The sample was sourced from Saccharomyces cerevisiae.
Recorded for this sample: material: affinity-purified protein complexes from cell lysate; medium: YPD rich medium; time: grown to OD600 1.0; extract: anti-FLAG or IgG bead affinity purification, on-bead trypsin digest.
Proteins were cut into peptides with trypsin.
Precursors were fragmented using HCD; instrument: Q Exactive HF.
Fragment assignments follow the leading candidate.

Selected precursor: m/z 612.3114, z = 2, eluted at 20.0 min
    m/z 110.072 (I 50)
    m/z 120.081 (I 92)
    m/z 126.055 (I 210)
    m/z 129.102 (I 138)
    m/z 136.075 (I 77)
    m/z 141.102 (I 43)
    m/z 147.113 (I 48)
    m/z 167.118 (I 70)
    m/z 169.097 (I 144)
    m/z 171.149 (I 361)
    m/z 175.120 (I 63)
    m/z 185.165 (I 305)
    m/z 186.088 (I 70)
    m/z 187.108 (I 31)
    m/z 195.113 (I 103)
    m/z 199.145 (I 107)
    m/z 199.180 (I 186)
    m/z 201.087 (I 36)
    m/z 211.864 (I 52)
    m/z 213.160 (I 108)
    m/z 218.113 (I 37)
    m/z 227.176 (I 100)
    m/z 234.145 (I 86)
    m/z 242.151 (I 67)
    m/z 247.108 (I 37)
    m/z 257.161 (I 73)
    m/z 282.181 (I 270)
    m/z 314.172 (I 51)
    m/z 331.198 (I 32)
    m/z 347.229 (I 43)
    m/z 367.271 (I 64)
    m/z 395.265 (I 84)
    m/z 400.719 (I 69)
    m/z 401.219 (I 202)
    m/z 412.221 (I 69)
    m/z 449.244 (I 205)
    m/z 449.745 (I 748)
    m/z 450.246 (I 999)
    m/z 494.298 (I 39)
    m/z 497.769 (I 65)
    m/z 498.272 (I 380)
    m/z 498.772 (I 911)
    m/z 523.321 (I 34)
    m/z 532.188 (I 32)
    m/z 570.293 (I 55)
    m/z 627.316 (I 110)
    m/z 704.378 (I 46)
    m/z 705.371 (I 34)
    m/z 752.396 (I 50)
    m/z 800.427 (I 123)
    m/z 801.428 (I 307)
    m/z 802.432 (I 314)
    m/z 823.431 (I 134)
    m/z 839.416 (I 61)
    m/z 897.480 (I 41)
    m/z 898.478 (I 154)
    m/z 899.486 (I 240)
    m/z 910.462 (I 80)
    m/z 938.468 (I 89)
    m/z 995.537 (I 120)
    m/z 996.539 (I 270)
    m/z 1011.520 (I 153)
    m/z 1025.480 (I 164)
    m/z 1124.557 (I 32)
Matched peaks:
  147.113 y(1) +K
  234.145 y(2) +S
  347.229 y(3) +L
  494.298 y(4) +F
  839.416 y(7) +SEE
  1025.480 y(9) +DA
  1124.557 y(10) +V
  199.145 b(2) +VV
  314.172 b(3) +D
  129.102 y(1)-H2O
  171.149 a(2)
  120.081 immonium F
Putative peptide: VVDASEEFLSK, probability 0.90
Chemical formula: C54H86N12O20 | Matched intensity: 13% | Backbone bonds with an ion: 8 of 10 | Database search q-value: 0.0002 | Protein match: GMP synthase [glutamine-hydrolyzing] (GUA1, P38625) | Protein positions: 283-293 | Species: Saccharomyces cerevisiae | Termini: one end was not made by the enzyme